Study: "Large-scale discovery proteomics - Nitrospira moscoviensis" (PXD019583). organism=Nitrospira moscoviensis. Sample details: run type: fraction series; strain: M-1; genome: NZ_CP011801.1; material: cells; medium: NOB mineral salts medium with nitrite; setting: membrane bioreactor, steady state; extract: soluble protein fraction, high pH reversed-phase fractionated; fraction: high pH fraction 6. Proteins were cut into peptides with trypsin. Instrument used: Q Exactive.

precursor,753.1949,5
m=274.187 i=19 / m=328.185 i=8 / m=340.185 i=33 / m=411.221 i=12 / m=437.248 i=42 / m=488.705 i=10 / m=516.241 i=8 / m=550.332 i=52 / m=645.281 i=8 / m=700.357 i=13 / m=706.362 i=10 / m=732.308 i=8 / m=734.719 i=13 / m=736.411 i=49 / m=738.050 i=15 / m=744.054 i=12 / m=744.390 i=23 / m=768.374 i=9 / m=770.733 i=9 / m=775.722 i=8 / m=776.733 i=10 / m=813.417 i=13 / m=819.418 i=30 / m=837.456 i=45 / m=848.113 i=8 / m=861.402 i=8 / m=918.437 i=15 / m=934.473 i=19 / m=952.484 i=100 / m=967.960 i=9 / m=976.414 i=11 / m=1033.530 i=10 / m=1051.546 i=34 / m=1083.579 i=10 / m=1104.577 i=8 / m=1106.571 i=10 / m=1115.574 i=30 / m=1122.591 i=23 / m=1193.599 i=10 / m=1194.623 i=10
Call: GTNDKESPM[+15.9949]PAIHKPPISLSLPELAAVDTWLYVR (probable, 90%)
Calculated monoisotopic mass: 3760.9498 Da
Error: -3.1 ppm
Intensity explained: 77%
Bond coverage: 15 of 33
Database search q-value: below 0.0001
From protein: Putative dihem cytochrome c (NITMOv2_3642, A0A0K2GGR8)
Species: Nitrospira moscoviensis
Fragment assignments:
952.484  y7
550.332  y4
736.411  y5
837.456  y6
437.248  y3
1051.546  y8
340.185  LPE internal
819.418  b23³⁺
1115.574  b21²⁺
744.390  b21³⁺ M+1
1122.591  y9
274.187  y2
934.473  y7-H2O
411.221  PELA internal
744.054  b21³⁺
488.705  b9²⁺
1106.571  b21-H2O²⁺
706.362  b20³⁺
1033.530  y8-H2O
516.241  b5
1104.577  y9-H2O
645.281  b6
732.308  b7